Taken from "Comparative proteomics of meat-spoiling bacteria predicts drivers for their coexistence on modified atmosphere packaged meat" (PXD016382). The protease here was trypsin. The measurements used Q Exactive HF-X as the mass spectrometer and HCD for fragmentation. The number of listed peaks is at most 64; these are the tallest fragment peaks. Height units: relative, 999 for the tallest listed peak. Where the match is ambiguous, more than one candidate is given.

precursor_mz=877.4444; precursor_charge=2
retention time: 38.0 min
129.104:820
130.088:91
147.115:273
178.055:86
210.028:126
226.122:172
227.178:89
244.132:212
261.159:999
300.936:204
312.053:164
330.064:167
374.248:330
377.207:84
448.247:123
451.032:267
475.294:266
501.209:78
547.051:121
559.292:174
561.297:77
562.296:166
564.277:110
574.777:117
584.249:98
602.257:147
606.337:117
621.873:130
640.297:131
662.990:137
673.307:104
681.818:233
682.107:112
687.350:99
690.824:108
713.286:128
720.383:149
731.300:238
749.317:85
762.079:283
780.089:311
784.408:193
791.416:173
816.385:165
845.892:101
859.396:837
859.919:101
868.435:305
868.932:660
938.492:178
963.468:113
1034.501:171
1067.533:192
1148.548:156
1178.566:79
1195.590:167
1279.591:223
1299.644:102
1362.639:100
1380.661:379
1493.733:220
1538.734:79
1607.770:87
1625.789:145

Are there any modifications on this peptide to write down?
Modifications to report: none.

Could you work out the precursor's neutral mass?
The neutral mass is 1752.874 Da, from (m/z − 1.00728) × 2.

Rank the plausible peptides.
{"KSSAGQQEFANMTINK": "99%"}

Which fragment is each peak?
y_1: 147.115
y_2: 261.159
y_3: 374.248
y_4: 475.294
y_5: 606.337
y_6: 720.383
y_7: 791.416
y_8: 938.492
y_9: 1067.533
y_10: 1195.590
y_12: 1380.661
y_14: 1538.734
y_15: 1625.789
b_6: 559.292
b_7: 687.350
b_8: 816.385
b_9: 963.468
b_10: 1034.501
b_11: 1148.548
b_11++: 574.777
b_12: 1279.591
b_12++: 640.297
b_13++: 690.824
b_14: 1493.733
b_15: 1607.770
y_1-H2O: 129.104
y_1-NH3: 130.088
y_2-NH3: 244.132
y_10-NH3: 1178.566
b_13-H2O: 1362.639
b_13-H2O++: 681.818
precursor-H2O++: 868.435
precursor-NH3++: 868.932